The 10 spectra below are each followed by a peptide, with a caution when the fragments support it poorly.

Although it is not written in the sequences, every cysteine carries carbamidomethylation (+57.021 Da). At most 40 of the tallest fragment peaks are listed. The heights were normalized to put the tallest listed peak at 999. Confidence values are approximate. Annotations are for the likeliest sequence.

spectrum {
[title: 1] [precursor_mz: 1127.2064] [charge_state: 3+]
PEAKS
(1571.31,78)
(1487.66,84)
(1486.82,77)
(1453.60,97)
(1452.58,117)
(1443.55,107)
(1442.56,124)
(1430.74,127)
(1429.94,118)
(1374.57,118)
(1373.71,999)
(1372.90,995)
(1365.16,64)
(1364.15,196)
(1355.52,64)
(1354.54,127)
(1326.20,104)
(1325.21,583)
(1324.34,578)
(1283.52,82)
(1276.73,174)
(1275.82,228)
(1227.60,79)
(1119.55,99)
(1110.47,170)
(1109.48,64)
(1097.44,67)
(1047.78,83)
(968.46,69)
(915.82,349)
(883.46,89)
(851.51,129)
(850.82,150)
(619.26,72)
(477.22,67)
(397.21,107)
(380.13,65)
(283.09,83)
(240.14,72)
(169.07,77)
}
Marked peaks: nothing assigned
Candidate sequences: unidentified

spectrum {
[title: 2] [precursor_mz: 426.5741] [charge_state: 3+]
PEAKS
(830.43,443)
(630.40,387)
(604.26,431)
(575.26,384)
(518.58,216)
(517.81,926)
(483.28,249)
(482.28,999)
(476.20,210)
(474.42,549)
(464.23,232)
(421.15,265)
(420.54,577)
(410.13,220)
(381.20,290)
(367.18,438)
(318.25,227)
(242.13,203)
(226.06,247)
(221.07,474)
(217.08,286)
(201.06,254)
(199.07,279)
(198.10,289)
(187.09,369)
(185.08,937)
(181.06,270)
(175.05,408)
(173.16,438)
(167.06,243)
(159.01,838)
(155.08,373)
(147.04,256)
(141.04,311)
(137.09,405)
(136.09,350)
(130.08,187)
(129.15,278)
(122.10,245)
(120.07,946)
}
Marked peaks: 185.08 y1+; 482.28 y4+; 217.08 y5+++; 381.20 y6++; 474.42 y8++; 517.81 y9++; 575.26 y10++; 630.40 b6+; 167.06 y1-H2O+; 464.23 y4-H2O+; 226.06 b2-H2O+; 420.54 precursor-H2O+++; 483.28 y4+ iso1
Candidate sequences:
  QDSVSLR(+10)PSIR(+10) | confident
Monoisotopic mass: 1276.7002 Da
Organism: Homo sapiens

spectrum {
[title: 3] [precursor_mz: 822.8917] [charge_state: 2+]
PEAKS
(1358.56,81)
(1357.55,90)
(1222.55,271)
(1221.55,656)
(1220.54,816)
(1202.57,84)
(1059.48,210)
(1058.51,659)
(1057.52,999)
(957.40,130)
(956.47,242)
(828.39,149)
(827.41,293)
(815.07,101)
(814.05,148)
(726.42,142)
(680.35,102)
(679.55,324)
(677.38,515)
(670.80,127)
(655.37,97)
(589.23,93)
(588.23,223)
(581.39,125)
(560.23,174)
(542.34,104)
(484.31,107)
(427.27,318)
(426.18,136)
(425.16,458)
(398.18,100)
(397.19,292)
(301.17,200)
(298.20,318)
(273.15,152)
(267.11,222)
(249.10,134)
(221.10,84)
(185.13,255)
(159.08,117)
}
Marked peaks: 185.13 y1+; 298.20 y2+; 427.27 y3+; 542.34 y4+; 655.37 y5+; 726.42 y6+; 827.41 y7+; 956.47 y8+; 1057.52 y9+; 1220.54 y10+; 1357.55 y11+; 679.55 y11++; 159.08 b2+; 425.16 b4+; 588.23 b5+; 1202.57 y10-H2O+; 397.19 a4+; 560.23 a5+; 814.05 precursor-H2O++; 426.18 b4+ iso1; 589.23 b5+ iso1; 828.39 y7+ iso1; 957.40 y8+ iso1; 1058.51 y9+ iso1; 1221.55 y10+ iso1; 1358.56 y11+ iso1
Candidate sequences:
  SAEHYTETALDEIR(+10) | confident
Monoisotopic mass: 1643.7666 Da
Organism: Homo sapiens

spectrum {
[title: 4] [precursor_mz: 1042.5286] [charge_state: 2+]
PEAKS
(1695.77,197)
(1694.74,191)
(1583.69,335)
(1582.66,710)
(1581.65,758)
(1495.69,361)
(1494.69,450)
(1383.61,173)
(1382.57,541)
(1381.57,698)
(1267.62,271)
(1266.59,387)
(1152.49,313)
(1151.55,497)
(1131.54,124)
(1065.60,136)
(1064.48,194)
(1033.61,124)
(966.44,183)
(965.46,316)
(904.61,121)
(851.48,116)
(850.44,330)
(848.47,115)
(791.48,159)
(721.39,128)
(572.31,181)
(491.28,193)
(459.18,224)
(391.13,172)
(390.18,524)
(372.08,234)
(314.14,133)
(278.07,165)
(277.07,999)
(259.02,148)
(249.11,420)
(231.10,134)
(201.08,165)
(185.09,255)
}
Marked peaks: 185.09 y1+; 491.28 y4+; 721.39 y6+; 850.44 y7+; 965.46 y8+; 1064.48 y9+; 1151.55 y10+; 1266.59 y11+; 1381.57 y12+; 1494.69 y13+; 1581.65 y14+; 791.48 y14++; 1694.74 y15+; 904.61 y16++; 277.07 b2+; 390.18 b3+; 259.02 b2-H2O+; 372.08 b3-H2O+; 572.31 b5-H2O+; 249.11 a2+; 1033.61 precursor-H2O++; 391.13 b3+ iso1; 851.48 y7+ iso1; 966.44 y8+ iso1; 1065.60 y9+ iso1; 1152.49 y10+ iso1; 1267.62 y11+ iso1; 1382.57 y12+ iso1; 1495.69 y13+ iso1; 1582.66 y14+ iso1; 1695.77 y15+ iso1
Candidate sequences:
  EFLLSLDDSVDETEAVK(+8)R(+10) | confident
Monoisotopic mass: 2083.0440 Da
Organism: Homo sapiens

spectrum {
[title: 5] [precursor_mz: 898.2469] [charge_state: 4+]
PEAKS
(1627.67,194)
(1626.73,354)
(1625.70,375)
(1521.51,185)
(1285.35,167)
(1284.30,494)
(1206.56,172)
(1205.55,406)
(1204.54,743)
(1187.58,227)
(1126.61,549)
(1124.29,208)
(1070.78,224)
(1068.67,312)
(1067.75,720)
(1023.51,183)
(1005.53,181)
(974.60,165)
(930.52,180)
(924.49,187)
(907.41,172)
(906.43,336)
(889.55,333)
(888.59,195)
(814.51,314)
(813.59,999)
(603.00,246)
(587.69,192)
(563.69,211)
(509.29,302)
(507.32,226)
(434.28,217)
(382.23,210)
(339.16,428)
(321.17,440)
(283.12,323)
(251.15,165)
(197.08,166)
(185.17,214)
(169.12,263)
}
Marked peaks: nothing assigned
Candidate sequences: unassigned

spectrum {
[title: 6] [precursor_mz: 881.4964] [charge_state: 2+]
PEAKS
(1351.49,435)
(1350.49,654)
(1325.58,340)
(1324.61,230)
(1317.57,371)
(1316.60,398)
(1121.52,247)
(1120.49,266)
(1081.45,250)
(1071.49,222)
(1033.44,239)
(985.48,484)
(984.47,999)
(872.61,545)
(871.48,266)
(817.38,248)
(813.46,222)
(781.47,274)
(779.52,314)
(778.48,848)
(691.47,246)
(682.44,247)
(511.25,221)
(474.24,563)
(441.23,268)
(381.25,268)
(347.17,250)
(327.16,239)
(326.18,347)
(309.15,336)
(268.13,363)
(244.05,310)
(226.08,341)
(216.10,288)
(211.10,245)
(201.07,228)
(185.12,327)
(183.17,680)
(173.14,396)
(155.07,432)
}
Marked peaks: 155.07 y1+; 268.13 y2+; 381.25 y3+; 778.48 y7+; 813.46 y14++; 871.48 b7+; 984.47 b8+; 1081.45 b9+; 691.47 b12++; 216.10 b2-H2O+; 347.17 b3-H2O+; 682.44 b12-H2O++; 872.61 precursor-H2O++; 779.52 y7+ iso1; 985.48 b8+ iso1
Candidate sequences:
  K(+8)PMTNYQIPQTALLK(+8) | confident
Monoisotopic mass: 1760.9830 Da
Organism: Homo sapiens

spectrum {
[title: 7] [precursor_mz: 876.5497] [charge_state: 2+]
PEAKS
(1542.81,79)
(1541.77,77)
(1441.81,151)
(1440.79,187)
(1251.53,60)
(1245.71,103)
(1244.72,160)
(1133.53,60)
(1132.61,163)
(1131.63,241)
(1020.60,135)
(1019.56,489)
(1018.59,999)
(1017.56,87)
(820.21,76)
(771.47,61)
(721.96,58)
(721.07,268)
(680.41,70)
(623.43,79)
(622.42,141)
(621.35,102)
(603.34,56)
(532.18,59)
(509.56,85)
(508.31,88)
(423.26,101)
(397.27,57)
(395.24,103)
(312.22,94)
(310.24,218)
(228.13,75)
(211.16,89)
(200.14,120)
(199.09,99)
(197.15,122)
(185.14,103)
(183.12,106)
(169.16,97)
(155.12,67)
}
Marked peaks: 185.14 y1+; 397.27 y3+; 622.42 y5+; 1018.59 y8+; 1131.63 y9+; 1244.72 y10+; 1440.79 y12+; 721.07 y12++; 771.47 y13++; 820.21 y14++; 211.16 b2+; 312.22 b3+; 508.31 b5+; 621.35 b6+; 603.34 b6-H2O+; 183.12 a2+; 1019.56 y8+ iso1; 1132.61 y9+ iso1; 1245.71 y10+ iso1; 1441.81 y12+ iso1
Candidate sequences:
  LPTPVLLPYK(+8)PQVIR(+10) | confident
Monoisotopic mass: 1751.0828 Da
Organism: Homo sapiens

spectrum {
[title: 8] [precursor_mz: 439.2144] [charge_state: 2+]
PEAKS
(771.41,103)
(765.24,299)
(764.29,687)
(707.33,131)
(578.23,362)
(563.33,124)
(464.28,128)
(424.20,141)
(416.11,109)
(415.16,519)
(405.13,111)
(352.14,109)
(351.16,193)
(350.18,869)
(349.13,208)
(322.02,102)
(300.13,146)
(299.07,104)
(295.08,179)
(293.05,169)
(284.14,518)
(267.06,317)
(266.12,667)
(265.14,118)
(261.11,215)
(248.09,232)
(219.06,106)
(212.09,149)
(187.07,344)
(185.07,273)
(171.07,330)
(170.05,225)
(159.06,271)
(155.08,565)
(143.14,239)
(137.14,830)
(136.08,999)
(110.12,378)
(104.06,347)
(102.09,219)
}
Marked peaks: 155.08 y1+; 284.14 y2+; 415.16 y3+; 578.23 y4+; 707.33 y5+; 764.29 y6+; 171.07 b2+; 300.13 b3+; 143.14 a2+; 104.06 Imm-M; 136.08 Imm-Y; 416.11 y3+ iso1; 765.24 y6+ iso1
Candidate sequences:
  LGEYMEK(+8) | confident
Monoisotopic mass: 876.4143 Da
Organism: Homo sapiens

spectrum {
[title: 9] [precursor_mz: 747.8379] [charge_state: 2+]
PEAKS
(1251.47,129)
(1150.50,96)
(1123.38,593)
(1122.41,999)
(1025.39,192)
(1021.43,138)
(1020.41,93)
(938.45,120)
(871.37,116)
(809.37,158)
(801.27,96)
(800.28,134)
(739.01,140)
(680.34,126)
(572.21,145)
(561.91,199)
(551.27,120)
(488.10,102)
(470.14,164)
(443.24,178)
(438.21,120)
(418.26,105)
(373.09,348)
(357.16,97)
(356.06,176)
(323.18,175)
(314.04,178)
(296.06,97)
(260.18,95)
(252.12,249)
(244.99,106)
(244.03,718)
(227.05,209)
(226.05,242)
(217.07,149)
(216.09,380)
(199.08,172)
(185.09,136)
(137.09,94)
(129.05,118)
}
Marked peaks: 252.12 y2+; 323.18 y3+; 438.21 y4+; 551.27 y5+; 680.34 y6+; 809.37 y7+; 938.45 y8+; 1025.39 y9+; 1122.41 y10+; 561.91 y10++; 1251.47 y11+; 244.03 b2+; 373.09 b3+; 470.14 b4+; 137.09 y1-H2O+; 226.05 b2-H2O+; 356.06 b3-NH3+; 216.09 a2+; 739.01 precursor-H2O++; 1123.38 y10+ iso1
Candidate sequences:
  NEEPSEEEIDAPK(+8) | confident
Monoisotopic mass: 1493.6613 Da
Organism: Homo sapiens

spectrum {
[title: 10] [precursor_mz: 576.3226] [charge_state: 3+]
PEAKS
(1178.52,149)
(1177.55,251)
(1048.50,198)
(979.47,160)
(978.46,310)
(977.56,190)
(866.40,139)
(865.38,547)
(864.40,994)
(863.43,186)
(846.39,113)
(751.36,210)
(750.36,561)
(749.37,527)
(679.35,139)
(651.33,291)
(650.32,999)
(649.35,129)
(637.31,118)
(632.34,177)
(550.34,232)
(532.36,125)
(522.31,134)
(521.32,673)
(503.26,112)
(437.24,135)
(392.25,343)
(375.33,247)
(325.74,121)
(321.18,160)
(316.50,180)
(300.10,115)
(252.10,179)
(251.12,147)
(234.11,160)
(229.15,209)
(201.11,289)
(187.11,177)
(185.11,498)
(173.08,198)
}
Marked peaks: 185.11 y1+; 321.18 y2+; 392.25 y3+; 521.32 y4+; 650.32 y5+; 325.74 y5++; 749.37 y6+; 864.40 y7+; 977.56 y8+; 1048.50 y9+; 1177.55 y10+; 201.11 b2+; 550.34 b5+; 679.35 b6+; 750.36 b7+; 863.43 b8+; 978.46 b9+; 503.26 y4-H2O+; 632.34 y5-H2O+; 532.36 b5-H2O+; 173.08 a2+; 846.39 y7-H2O+ or b8-NH3+; 651.33 y5+ iso1; 751.36 b7+ iso1; 865.38 y7+ iso1; 979.47 b9+ iso1; 1178.52 y10+ iso1
Candidate sequences:
  LSNK(+8)VEAIDVEEAK(+8)R(+10) | confident
Monoisotopic mass: 1725.9471 Da
Organism: Homo sapiens

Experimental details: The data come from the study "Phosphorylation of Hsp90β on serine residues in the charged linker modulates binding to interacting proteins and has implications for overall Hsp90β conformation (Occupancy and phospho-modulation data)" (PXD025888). The sample was obtained from Homo sapiens. Instrument of acquisition: Orbitrap Fusion. Fragments were measured at unit resolution, so match them within 0.5 m/z.